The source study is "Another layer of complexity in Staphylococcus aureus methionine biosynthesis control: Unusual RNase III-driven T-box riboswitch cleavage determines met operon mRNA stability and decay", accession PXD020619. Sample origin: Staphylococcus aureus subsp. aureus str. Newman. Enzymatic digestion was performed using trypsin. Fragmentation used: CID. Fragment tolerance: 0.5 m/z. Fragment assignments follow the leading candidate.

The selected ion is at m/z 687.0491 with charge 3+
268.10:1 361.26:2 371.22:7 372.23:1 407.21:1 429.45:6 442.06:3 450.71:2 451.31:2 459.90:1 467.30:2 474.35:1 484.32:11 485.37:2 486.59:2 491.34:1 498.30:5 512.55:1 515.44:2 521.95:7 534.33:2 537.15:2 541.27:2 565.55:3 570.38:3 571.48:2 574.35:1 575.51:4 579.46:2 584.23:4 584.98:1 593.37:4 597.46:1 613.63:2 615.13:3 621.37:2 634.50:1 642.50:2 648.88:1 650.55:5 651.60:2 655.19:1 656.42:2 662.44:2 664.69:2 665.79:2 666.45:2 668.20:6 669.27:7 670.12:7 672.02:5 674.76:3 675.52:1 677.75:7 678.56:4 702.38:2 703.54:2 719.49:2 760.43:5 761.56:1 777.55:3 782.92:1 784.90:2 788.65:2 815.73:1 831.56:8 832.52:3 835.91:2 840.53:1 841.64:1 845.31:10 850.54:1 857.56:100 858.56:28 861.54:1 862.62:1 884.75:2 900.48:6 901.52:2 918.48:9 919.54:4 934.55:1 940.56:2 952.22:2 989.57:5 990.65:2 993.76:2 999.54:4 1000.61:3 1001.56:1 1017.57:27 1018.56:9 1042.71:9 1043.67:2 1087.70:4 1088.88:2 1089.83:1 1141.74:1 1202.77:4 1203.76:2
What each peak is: 575.51 -> y5; 760.43 -> y7; 857.56 -> y8; 1042.71 -> y9; 521.95 -> y9++; 615.13 -> y11++; 845.31 -> y15++; 371.22 -> b3; 484.32 -> b4; 831.56 -> b7; 918.48 -> b8; 1017.57 -> b9; 1202.77 -> b10; 900.48 -> b8-H2O; 999.54 -> b9-H2O; 372.23 -> b3 isotope; 485.37 -> b4 isotope; 761.56 -> y7 isotope; 832.52 -> b7 isotope; 858.56 -> y8 isotope; 919.54 -> b8 isotope; 1000.61 -> b9-H2O isotope; 1018.56 -> b9 isotope; 1043.67 -> y9 isotope; 1203.76 -> b10 isotope
Peptide call: RVDIPSYSVK[Carbamidomethyl]PGQTISVR, probability 0.90
Modified residues: carbamidomethylation on K10 | Error: +1.6 ppm | Bonds covered: 8 of 17 | Residues whose order the peaks leave open: R1-D3, P5-Y7, G12-Q13, T14-R18